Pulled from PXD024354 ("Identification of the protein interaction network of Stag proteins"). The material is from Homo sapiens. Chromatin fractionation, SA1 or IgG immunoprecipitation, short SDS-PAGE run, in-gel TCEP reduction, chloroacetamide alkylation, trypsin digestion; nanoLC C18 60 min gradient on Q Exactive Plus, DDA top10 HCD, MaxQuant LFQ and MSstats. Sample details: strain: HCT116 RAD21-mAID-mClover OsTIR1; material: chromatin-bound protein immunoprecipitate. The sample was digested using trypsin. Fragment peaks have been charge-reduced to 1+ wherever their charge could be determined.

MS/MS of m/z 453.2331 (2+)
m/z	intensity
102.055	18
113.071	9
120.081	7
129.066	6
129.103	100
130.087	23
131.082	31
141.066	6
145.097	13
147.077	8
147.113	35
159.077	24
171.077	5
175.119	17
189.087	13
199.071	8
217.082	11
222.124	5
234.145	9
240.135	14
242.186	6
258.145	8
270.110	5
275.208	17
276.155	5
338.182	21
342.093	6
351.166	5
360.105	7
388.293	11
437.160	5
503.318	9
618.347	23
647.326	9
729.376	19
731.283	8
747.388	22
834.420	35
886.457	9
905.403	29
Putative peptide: ASEDDIKK [99%]
Mods: none; Molecular formula: C37H64N10O16; Backbone bonds with an ion: 7 of 7; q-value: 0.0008; Protein's organism: Homo sapiens; Measured neutral mass: 904.452 Da; Order not fixed by the main ion series: none
Identified fragments: 102.055 is E immonium | 129.103 is y1-H2O | 130.087 is y1-NH3 | 131.082 is a2 | 141.066 is b2-H2O | 147.113 is y1 | 159.077 is b2 | 189.087 is int. SE-CO | 199.071 is int. SE-H2O | 217.082 is int. SE | 242.186 is int. IK | 270.110 is b3-H2O | 275.208 is y2 | 342.093 is int. EDD-H2O | 360.105 is int. EDD | 388.293 is y3 | 503.318 is y4 | 618.347 is y5 | 729.376 is y6-H2O | 747.388 is y6 | 834.420 is y7